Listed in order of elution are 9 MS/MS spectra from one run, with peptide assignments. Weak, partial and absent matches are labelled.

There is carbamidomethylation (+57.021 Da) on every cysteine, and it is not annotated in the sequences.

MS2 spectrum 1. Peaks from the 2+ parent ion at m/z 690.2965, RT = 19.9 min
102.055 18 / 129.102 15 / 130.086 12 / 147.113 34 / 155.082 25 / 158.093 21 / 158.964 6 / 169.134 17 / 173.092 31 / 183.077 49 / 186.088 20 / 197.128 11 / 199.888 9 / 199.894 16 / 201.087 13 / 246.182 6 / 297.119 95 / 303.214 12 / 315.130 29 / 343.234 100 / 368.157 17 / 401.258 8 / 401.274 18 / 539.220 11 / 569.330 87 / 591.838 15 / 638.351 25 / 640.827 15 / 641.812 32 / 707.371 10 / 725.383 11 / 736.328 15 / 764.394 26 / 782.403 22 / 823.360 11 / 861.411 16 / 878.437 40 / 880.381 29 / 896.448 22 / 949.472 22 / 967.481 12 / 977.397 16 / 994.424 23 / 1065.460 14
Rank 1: EANANGSS[Phospho]PEPVK, secure
Molecular formula: C53H87N16O25P | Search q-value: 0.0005 | Residues whose order the peaks leave open: E1-A2, P9-E10
Ions assigned: 147.113 y1; 246.182 y2; 343.234 y3; 569.330 y5; 736.328 y6; 823.360 y7; 880.381 y8; 994.424 y9; 1065.460 y10; 201.087 b2; 315.130 b3; 129.102 y1-H2O; 130.086 y1-NH3; 638.351 y6-H3PO4; 725.383 y7-H3PO4; 782.403 y8-H3PO4; 896.448 y9-H3PO4; 977.397 y9-NH3; 967.481 y10-H3PO4; 183.077 b2-H2O; 297.119 b3-H2O; 368.157 b4-H2O; 539.220 b6-H2O; 102.055 a1; 173.092 a2; 158.093 internal AN-CO; 169.134 internal PV-CO; 186.088 internal AN; 197.128 internal PV

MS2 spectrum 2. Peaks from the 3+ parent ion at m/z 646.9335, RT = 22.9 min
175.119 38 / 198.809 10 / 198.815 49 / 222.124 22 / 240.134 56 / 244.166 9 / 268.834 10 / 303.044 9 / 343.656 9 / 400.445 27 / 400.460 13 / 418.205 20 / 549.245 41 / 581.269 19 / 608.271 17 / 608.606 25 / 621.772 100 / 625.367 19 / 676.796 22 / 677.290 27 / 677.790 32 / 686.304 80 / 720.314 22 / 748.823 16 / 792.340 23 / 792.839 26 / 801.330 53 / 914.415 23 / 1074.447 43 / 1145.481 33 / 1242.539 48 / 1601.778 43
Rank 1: EKSGS[Phospho]QPACLDHMQDR, secure
Molecular formula: C73H120N25O31PS2 | Residues whose order the peaks leave open: E1-Q6, Q14-D15
Ions assigned: 175.119 y1; 418.205 y3; 549.245 y4; 686.304 y5; 343.656 y5^2+; 801.330 y6; 914.415 y7; 1074.447 y8; 1145.481 y9; 1242.539 y10; 621.772 y10^2+; 676.796 y11-H2O^2+; 677.290 y11-NH3^2+; 720.314 y12-H3PO4^2+; 748.823 y13-H3PO4^2+; 792.340 y14-H3PO4^2+; 240.134 b2-H2O; 677.790 y11-NH3^2+ 13C; 792.839 y14-H3PO4^2+ 13C

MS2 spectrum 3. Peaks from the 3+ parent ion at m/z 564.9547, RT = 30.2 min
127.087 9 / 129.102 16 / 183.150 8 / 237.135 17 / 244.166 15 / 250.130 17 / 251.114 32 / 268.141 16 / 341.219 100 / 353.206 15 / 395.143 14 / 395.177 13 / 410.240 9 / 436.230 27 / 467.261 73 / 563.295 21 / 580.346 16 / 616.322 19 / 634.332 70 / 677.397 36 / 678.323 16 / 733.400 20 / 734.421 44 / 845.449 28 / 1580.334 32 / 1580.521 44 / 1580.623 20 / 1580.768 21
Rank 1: TPHVQAVQGPLGS[Phospho]PPK, secure
Molecular formula: C72H118N21O24P | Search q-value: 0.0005 | Residues whose order the peaks leave open: T1-Q5, Q8-P10, L11-S13, P15-K16
Ions assigned: 244.166 y2; 341.219 y3; 678.323 y6; 563.295 b5; 634.332 b6; 733.400 b7; 129.102 y1-H2O; 410.240 y4-H3PO4; 467.261 y5-H3PO4; 580.346 y6-H3PO4; 677.397 y7-H3PO4; 734.421 y8-H3PO4; 616.322 b6-H2O; 237.135 internal HV; 436.230 internal HVQA

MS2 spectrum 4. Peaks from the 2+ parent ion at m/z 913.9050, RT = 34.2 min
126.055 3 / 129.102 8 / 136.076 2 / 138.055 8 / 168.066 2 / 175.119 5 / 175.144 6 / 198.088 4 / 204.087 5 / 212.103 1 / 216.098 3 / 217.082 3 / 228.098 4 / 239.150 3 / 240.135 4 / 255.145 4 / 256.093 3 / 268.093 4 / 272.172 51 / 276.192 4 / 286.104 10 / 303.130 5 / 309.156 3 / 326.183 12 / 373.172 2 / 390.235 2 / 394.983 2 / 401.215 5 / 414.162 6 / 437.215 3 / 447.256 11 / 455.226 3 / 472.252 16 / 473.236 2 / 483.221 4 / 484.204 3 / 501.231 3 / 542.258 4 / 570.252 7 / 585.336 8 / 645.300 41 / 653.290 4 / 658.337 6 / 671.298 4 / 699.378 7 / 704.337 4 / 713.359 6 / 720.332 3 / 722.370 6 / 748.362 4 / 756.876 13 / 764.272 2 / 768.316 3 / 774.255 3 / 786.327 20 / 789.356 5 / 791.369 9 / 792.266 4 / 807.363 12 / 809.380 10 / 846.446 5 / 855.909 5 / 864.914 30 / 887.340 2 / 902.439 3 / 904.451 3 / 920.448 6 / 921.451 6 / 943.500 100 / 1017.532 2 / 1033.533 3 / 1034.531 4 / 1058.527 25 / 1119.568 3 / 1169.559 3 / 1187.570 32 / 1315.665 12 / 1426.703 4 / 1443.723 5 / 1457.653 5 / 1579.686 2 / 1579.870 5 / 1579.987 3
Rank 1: SES[Phospho]QKEDPFNIAEPR, secure
Molecular formula: C74H116N21O31P | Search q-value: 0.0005 | Residues whose order the peaks leave open: S1-E2
Ions assigned: 175.119 y1; 272.172 y2; 401.215 y3; 472.252 y4; 585.336 y5; 699.378 y6; 846.446 y7; 943.500 y8; 1058.527 y9; 1187.570 y10; 1315.665 y11; 658.337 y11^2+; 1443.723 y12; 722.370 y12^2+; 217.082 b2; 255.145 y2-NH3; 455.226 y4-NH3; 1169.559 y10-H2O; 1426.703 y12-NH3; 713.359 y12-H2O^2+; 756.876 y13-H3PO4^2+; 286.104 b3-H3PO4; 414.162 b4-H3PO4; 542.258 b5-H3PO4; 671.298 b6-H3PO4; 786.327 b7-H3PO4; 1457.653 b13-H3PO4; 864.914 prec-H3PO4^2+; 373.172 internal KED; 501.231 internal QKED

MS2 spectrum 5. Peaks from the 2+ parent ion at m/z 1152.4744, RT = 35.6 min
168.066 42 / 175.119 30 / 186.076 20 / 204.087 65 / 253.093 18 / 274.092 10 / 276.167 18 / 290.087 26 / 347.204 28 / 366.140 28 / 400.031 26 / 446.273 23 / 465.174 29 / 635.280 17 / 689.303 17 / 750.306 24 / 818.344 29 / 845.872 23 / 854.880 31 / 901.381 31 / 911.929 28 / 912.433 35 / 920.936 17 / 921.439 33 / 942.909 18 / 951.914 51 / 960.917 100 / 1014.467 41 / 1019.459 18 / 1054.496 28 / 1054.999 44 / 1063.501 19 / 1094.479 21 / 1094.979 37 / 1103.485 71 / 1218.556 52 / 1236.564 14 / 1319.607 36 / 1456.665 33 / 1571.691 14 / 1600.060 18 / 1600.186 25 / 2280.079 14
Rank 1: VADPDHDHTGFLT[Phospho]EY[Phospho]VATR, secure
Molecular formula: C94H140N26O38P2 | Residues whose order the peaks leave open: V1-H6, H8-T13
Ions assigned: 175.119 y1; 276.167 y2; 347.204 y3; 446.273 y4; 689.303 y5; 818.344 y6; 635.280 b6; 750.306 b7; 901.381 y7-H3PO4; 1014.467 y8-H3PO4; 1218.556 y10-H3PO4; 1319.607 y11-H3PO4; 1456.665 y12-H3PO4; 1571.691 y13-H3PO4; 854.880 y14-H3PO4^2+; 960.917 y16-H3PO4^2+; 1103.485 prec-H3PO4^2+; 253.093 internal DH; 465.174 internal DPDH

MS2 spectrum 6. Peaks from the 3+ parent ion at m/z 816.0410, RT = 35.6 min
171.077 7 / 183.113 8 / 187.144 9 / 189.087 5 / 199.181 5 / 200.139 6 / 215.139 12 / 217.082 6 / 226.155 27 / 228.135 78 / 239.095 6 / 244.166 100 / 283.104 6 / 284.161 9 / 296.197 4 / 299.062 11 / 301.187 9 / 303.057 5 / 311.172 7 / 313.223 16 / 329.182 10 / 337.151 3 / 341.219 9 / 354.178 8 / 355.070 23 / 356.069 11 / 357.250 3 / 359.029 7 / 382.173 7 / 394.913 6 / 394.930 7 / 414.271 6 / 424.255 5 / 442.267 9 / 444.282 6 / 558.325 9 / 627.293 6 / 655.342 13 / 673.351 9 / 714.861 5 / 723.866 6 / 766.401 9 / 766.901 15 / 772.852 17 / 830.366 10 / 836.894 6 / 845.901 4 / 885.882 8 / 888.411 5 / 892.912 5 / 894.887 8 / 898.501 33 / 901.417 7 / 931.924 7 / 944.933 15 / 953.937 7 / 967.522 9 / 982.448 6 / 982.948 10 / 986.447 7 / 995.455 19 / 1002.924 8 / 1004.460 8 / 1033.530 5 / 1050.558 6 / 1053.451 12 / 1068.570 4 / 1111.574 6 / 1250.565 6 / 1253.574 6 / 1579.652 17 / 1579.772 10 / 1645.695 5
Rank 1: GGLLTSEEDSGFSTS[Phospho]PKDNSLPK, probable
Molecular formula: C100H161N26O43P | Residues whose order the peaks leave open: G1-L3, S6-E7, S10-F12, S13-S15, P16-K17, P22-K23
Ions assigned: 244.166 y2; 357.250 y3; 444.282 y4; 558.325 y5; 673.351 y6; 898.501 y8; 1253.574 y11; 627.293 y11^2+; 772.852 y14^2+; 830.366 y15^2+; 894.887 y16^2+; 1002.924 y18^2+; 1053.451 y19^2+; 228.135 b3; 341.219 b4; 442.267 b5; 226.155 y2-H2O; 655.342 y6-H2O; 967.522 y9-H3PO4; 1068.570 y10-H3PO4; 723.866 y14-H3PO4^2+; 845.901 y16-H3PO4^2+; 885.882 y16-H2O^2+; 953.937 y18-H3PO4^2+; 1004.460 y19-H3PO4^2+; 424.255 b5-H2O; 200.139 a3; 313.223 a4; 414.271 a5; 171.077 internal TS-H2O; 187.144 internal LT-CO; 189.087 internal TS; 215.139 internal LT; 217.082 internal SE

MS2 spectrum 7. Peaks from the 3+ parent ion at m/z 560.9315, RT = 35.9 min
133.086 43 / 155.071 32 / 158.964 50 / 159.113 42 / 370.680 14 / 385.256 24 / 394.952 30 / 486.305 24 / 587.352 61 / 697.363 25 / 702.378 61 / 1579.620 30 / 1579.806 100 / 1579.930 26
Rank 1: DCRS[Phospho]PGLLDTTPIR, probable
Molecular formula: C66H114N21O26PS | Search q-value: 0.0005 | Residues whose order the peaks leave open: D1-L8, P12-R14
Ions assigned: 385.256 y3; 486.305 y4; 587.352 y5; 702.378 y6

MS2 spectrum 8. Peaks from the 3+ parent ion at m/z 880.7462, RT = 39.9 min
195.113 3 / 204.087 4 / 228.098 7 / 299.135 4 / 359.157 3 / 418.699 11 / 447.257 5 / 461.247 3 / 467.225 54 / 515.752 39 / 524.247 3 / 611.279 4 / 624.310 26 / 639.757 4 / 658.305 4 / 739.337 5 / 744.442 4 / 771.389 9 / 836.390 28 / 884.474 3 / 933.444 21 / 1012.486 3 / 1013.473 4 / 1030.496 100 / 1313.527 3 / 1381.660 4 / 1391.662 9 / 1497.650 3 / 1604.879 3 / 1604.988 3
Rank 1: S[Phospho]SSTGNLLDKDDLAIPPPDYGAASR, outside chance; else SS[Phospho]STGNLLDKDDLAIPPPDYGAASR, outside chance; else SSS[Phospho]TGNLLDKDDLAIPPPDYGAASR, outside chance; else SSST[Phospho]GNLLDKDDLAIPPPDYGAASR, outside chance
Too few site-determining ions to place the modification firmly.
Ions assigned under the best match: 461.247 y5; 624.310 y6; 739.337 y7; 836.390 y8; 418.699 y8^2+; 933.444 y9; 467.225 y9^2+; 1030.496 y10; 515.752 y10^2+; 1313.527 b12; 1497.650 b14; 1012.486 y10-H2O; 1013.473 y10-NH3; 195.113 internal PP; 359.157 internal DKD

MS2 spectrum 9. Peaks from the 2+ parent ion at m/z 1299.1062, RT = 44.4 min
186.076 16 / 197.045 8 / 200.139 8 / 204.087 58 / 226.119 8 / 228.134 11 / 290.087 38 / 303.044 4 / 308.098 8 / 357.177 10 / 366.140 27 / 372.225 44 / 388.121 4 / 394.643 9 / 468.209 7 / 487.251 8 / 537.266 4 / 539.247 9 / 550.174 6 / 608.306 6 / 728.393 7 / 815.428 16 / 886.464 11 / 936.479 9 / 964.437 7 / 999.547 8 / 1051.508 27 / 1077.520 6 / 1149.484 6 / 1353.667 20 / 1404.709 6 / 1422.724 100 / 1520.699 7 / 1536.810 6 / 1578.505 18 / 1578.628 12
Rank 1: NLESSTGFQIPS[Phospho]QELASQIDPQK, probable
Molecular formula: C108H174N29O43P | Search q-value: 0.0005 | Residues whose order the peaks leave open: N1-L2, S4-Q9, P11-E14, Q18-I19, P21-K23
Ions assigned: 372.225 y3; 487.251 y4; 728.393 y6; 815.428 y7; 886.464 y8; 999.547 y9; 1520.699 y13; 228.134 b2; 357.177 b3; 964.437 b9; 1077.520 b10; 1422.724 y13-H3PO4; 200.139 a2; 226.119 internal PQ

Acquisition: Sample origin: Homo sapiens. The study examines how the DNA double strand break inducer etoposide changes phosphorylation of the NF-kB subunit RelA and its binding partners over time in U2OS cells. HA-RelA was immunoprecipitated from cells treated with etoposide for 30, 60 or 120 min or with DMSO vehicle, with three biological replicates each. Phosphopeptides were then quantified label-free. HA-RelA U2OS lysates; anti-HA magnetic bead IP, RapiGest elution, trypsin digestion, TiO2 phosphopeptide enrichment; nanoLC C18 80 min gradient on Q Exactive HF, DDA top 10. Sample conditions: strain: U2OS; material: cells; genotype: stable HA-RelA expression; treatment: etoposide; dose: 50 µM; time: 60 min; medium: DMEM with 10% FBS; extract: anti-HA RelA immunoprecipitation, TiO2 phosphopeptide enrichment. The proteins underwent trypsin digestion. MS/MS on Q Exactive HF, fragmentation by HCD.